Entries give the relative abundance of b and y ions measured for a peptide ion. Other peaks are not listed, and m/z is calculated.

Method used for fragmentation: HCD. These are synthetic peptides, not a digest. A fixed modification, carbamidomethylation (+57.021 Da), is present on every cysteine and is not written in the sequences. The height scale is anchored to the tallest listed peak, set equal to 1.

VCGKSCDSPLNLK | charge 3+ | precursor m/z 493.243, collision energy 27
147.113 | 0.060 "y1"
260.106 | 0.080 "b2"
260.197 | 0.040 "y2"
292.692 | 0.030 "y5²⁺"
374.240 | 0.030 "y3"
404.160 | 0.030 "b7²⁺"
447.676 | 0.020 "b8²⁺"
487.324 | 0.020 "y4"
496.202 | 0.020 "b9²⁺"
581.300 | 0.040 "y10²⁺"
584.377 | 0.140 "y5"
609.811 | 0.530 "y11²⁺"
671.409 | 0.080 "y6"
689.826 | 1.000 "y12²⁺"
786.436 | 0.030 "y7"
946.466 | 0.030 "y8"
1033.498 | 0.100 "y9"

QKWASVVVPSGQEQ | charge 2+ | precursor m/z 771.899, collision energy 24
147.076 | 0.070 "y1"
276.119 | 0.040 "y2"
443.240 | 0.010 "b3"
461.199 | 0.020 "y4"
514.277 | 0.020 "b4"
548.231 | 0.020 "y5"
645.284 | 1.000 "y6"
698.865 | 0.030 "b13²⁺"
700.378 | 0.040 "b6"
744.352 | 0.190 "y7"
799.446 | 0.090 "b7"
843.421 | 0.030 "y8"
898.515 | 0.290 "b8"
1267.679 | 0.020 "b12"
1396.722 | 0.020 "b13"

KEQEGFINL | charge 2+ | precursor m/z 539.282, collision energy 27
132.102 | 0.190 "y1"
246.145 | 0.480 "y2"
258.145 | 0.020 "b2"
286.637 | 0.010 "b5²⁺"
359.229 | 0.050 "y3"
360.172 | 0.030 "b6²⁺"
386.203 | 0.050 "b3"
416.714 | 0.020 "b7²⁺"
473.735 | 0.010 "b8²⁺"
515.246 | 0.080 "b4"
572.267 | 0.130 "b5"
692.361 | 0.020 "y6"
719.336 | 1.000 "b6"
832.420 | 0.760 "b7"
946.463 | 0.300 "b8"

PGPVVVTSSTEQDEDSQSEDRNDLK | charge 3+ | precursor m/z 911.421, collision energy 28
147.113 | 0.120 "y1"
155.081 | 0.181 "b2"
252.134 | 0.096 "b3"
260.197 | 0.446 "y2"
351.203 | 0.566 "b4"
450.271 | 0.554 "b5"
549.340 | 0.277 "b6"
596.284 | 0.108 "y10²⁺"
645.368 | 0.120 "y5"
650.387 | 0.060 "b7"
653.797 | 0.036 "y11²⁺"
718.318 | 0.048 "y12²⁺"
760.395 | 0.060 "y6"
839.861 | 0.072 "y14²⁺"
889.437 | 0.048 "y7"
904.382 | 0.072 "y15²⁺"
954.906 | 0.096 "y16²⁺"
976.469 | 0.108 "y8"
998.422 | 0.217 "y17²⁺"
1041.938 | 0.422 "y18²⁺"
1092.462 | 0.855 "y19²⁺"
1104.528 | 0.048 "y9"
1141.996 | 1.000 "y20²⁺"
1191.560 | 0.832 "y10"
1237.033 | 0.157 "b23²⁺"
1241.065 | 0.096 "y22²⁺"
1289.591 | 0.084 "y23²⁺"
1297.627 | 0.036 "b13"
1306.587 | 0.048 "y11"
1318.102 | 0.169 "y24²⁺"
1426.670 | 0.036 "b14"
1435.630 | 0.084 "y12"
1550.656 | 0.072 "y13"
1678.715 | 0.036 "y14"

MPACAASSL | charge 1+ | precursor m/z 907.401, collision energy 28
219.134 | 0.030 "y2"
229.101 | 0.130 "b2"
300.138 | 0.250 "b3"
306.166 | 0.020 "y3"
377.203 | 0.040 "y4"
448.240 | 0.030 "y5"
460.168 | 0.580 "b4"
531.205 | 0.690 "b5"
602.242 | 1.000 "b6"
608.271 | 0.180 "y6"
689.275 | 0.400 "b7"
776.361 | 0.310 "y8"

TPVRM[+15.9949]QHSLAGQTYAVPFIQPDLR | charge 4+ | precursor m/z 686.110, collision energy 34
175.119 | 0.170 "y1"
199.108 | 0.050 "b2"
288.203 | 0.560 "y2"
477.235 | 0.070 "b8²⁺"
493.277 | 0.170 "y8²⁺"
500.283 | 0.260 "y4"
533.777 | 0.080 "b9²⁺"
542.811 | 0.030 "y9²⁺"
569.295 | 0.140 "b10²⁺"
597.806 | 0.080 "b11²⁺"
628.341 | 0.190 "y5"
661.835 | 0.370 "b12²⁺"
712.359 | 0.410 "b13²⁺"
729.371 | 0.050 "b6"
741.425 | 0.280 "y6"
763.388 | 0.030 "y20³⁺"
774.414 | 0.030 "y13²⁺"
780.404 | 0.060 "b21³⁺"
793.891 | 0.160 "b14²⁺"
815.422 | 0.040 "y21³⁺"
829.409 | 0.270 "b15²⁺"
866.430 | 0.090 "b7"
878.944 | 0.090 "b16²⁺"
888.494 | 0.140 "y7"
953.462 | 0.030 "b8"
985.547 | 1.000 "y8"
1066.546 | 0.040 "b9"
1137.583 | 0.040 "b10"
1155.652 | 0.030 "y10"
1194.605 | 0.030 "b11"
1227.615 | 0.030 "b22²⁺"

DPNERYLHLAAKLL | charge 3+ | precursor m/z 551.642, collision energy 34
132.102 | 1.000 "y1"
213.087 | 0.064 "b2"
245.186 | 0.475 "y2"
306.640 | 0.051 "b5²⁺"
327.130 | 0.026 "b3"
373.281 | 0.192 "y3"
383.253 | 0.269 "y7²⁺"
388.172 | 0.090 "b6²⁺"
444.318 | 0.141 "y4"
444.714 | 0.090 "b7²⁺"
456.173 | 0.038 "b4"
513.244 | 1.000 "b8²⁺"
515.355 | 0.385 "y5"
521.326 | 0.141 "y9²⁺"
569.786 | 0.679 "b9²⁺"
605.304 | 0.924 "b10²⁺"
612.274 | 0.090 "b5"
628.439 | 0.269 "y6"
640.823 | 0.616 "b11²⁺"
663.898 | 0.038 "y11²⁺"
704.870 | 0.539 "b12²⁺"
720.920 | 0.128 "y12²⁺"
761.412 | 0.180 "b13²⁺"
765.498 | 0.115 "y7"
769.446 | 0.038 "y13²⁺"
775.337 | 0.180 "b6"
888.421 | 0.705 "b7"
1025.480 | 0.205 "b8"
1138.564 | 0.051 "b9"
1209.601 | 0.038 "b10"
1280.638 | 0.038 "b11"

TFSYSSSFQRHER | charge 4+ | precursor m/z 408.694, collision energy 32
175.119 | 0.350 "y1"
249.123 | 0.130 "b2"
304.162 | 0.030 "y2"
336.155 | 0.060 "b3"
363.194 | 0.100 "y5²⁺"
436.728 | 0.210 "y6²⁺"
441.220 | 0.120 "y3"
480.244 | 0.360 "y7²⁺"
523.760 | 0.410 "y8²⁺"
567.276 | 1.000 "y9²⁺"
648.808 | 0.190 "y10²⁺"
692.324 | 0.140 "y11²⁺"

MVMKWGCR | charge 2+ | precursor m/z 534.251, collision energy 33
175.119 | 0.220 "y1"
231.116 | 0.530 "b2"
335.150 | 0.020 "y2"
353.676 | 0.150 "y5²⁺"
362.157 | 0.030 "b3"
392.171 | 0.310 "y3"
419.197 | 0.290 "y6²⁺"
468.731 | 0.140 "y7²⁺"
490.252 | 0.020 "b4"
578.250 | 1.000 "y4"
676.331 | 0.040 "b5"
706.345 | 0.540 "y5"
837.386 | 0.900 "y6"
936.454 | 0.120 "y7"

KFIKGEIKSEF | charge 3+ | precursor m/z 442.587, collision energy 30
166.086 | 1.000 "y1"
276.171 | 0.051 "b2"
352.211 | 0.013 "b6²⁺"
389.255 | 0.101 "b3"
408.753 | 0.025 "b7²⁺"
469.253 | 0.304 "y8²⁺"
472.800 | 0.051 "b8²⁺"
510.256 | 0.139 "y4"
516.316 | 0.025 "b9²⁺"
525.795 | 0.177 "y9²⁺"
580.837 | 0.114 "b10²⁺"
599.329 | 0.620 "y10²⁺"
623.340 | 0.114 "y5"
703.414 | 0.025 "b6"
752.383 | 0.025 "y6"
809.404 | 0.139 "y7"
816.498 | 0.051 "b7"
937.499 | 0.114 "y8"

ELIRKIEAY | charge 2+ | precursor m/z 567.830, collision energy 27
182.081 | 0.950 "y1"
243.134 | 0.510 "b2"
253.118 | 0.880 "y2"
377.253 | 0.090 "b6²⁺"
382.161 | 0.140 "y3"
390.224 | 0.020 "y6²⁺"
441.774 | 0.460 "b7²⁺"
446.766 | 0.210 "y7²⁺"
477.293 | 0.980 "b8²⁺"
495.245 | 0.020 "y4"
503.308 | 0.390 "y8²⁺"
512.319 | 0.170 "b4"
623.340 | 0.060 "y5"
640.414 | 0.480 "b5"
753.498 | 0.750 "b6"
779.441 | 0.260 "y6"
882.541 | 1.000 "b7"
892.525 | 0.460 "y7"
953.578 | 0.320 "b8"
1005.609 | 0.040 "y8"